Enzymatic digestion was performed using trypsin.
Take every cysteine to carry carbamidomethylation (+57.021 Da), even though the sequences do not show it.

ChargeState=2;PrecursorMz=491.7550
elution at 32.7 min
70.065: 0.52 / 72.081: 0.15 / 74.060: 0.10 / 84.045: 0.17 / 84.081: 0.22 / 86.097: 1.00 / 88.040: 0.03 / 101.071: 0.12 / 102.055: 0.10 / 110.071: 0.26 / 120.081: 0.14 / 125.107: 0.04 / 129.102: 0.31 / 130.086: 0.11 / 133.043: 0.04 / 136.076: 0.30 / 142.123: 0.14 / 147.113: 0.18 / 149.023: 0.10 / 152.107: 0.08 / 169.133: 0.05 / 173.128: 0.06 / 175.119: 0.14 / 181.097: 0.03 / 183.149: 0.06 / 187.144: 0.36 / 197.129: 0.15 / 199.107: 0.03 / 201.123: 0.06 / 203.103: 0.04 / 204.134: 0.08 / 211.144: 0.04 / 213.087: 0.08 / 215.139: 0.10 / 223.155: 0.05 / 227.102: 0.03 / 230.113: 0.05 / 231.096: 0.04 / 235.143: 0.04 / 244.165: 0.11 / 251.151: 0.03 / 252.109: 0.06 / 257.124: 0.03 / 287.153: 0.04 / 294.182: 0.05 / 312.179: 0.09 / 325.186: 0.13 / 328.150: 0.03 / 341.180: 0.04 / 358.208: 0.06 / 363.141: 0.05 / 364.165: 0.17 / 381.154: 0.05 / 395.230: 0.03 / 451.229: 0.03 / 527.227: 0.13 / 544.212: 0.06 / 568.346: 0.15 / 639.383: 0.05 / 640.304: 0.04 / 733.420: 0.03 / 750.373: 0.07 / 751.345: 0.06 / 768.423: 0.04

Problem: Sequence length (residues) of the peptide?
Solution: Length: 8 residues.

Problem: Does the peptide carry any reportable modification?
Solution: None.

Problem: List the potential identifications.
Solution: LTQLYCGK 99%

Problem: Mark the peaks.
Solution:
74.060 immonium T
84.045 immonium Q-17
84.081 immonium K-17
86.097 immonium L/I
101.071 immonium Q
129.102 y1-18
130.086 y1-17
133.043 immonium C(cam)
136.076 immonium Y
147.113 y1
187.144 a2
197.129 b2-18
204.134 y2
215.139 b2
325.186 b3-18
364.165 y3
527.227 y4
751.345 y6-17

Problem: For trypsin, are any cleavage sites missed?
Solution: None.

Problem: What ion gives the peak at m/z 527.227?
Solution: The ion at m/z 527.227 is y4, corresponding to the last 4 residues (YCGK), charge 1+.

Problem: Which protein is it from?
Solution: Sds (Q3ZFF6), residues 167 to 174; it is shared, with other genes numbering 1.

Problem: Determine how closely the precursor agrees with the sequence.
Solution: The m/z should be 491.7550 in theory, so the error is +0.1 ppm.